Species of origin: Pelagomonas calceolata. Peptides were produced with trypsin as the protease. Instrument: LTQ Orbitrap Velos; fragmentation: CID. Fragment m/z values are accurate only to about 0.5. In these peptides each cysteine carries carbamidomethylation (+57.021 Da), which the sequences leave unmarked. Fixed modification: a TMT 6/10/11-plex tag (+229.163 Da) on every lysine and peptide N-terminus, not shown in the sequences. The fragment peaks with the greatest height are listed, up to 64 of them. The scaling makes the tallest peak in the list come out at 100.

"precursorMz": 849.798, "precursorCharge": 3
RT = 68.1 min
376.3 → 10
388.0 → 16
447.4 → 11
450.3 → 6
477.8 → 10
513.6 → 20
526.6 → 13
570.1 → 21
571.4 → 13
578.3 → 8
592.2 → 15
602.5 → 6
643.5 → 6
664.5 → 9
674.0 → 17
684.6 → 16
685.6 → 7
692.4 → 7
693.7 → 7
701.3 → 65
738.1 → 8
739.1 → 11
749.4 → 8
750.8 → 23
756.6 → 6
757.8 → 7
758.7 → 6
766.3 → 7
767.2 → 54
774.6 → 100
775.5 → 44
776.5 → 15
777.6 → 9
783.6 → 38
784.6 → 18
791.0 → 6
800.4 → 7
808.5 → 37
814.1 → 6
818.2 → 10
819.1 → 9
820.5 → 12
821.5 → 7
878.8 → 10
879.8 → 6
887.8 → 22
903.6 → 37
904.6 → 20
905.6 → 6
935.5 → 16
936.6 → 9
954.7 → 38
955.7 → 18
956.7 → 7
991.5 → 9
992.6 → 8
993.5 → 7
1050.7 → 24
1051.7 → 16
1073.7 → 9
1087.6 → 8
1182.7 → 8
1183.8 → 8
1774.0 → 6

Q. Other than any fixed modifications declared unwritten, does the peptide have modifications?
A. No.

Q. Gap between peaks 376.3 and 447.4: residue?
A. Difference 71.1, in line with alanine (A) (residue mass 71.0).

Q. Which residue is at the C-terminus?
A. That is lysine (K).

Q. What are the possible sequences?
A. DILLVGNPMYEGLEPTEAK (99%)

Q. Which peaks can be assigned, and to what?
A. y1 = 376.3, y2 = 447.4, y5 = 774.6, y5++ = 388.0, y6 = 903.6, y8 = 1073.7, b3 = 571.4, b4 = 684.6, b5 = 783.6, b7 = 954.7, b8++ = 526.6, b9 = 1182.7, b9++ = 592.2, b11++ = 738.1, b14 = 1774.0, b14++ = 887.8, y5-H2O = 756.6, b10-H2O++ = 664.5, b13-H2O++ = 814.1, b14-H2O++ = 878.8, b4 isotope = 685.6, y5 isotope = 775.5, b5 isotope = 784.6, y6 isotope = 904.6, b7 isotope = 955.7, b9 isotope = 1183.8

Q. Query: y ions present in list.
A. y1, y2, y5, y6 and y8.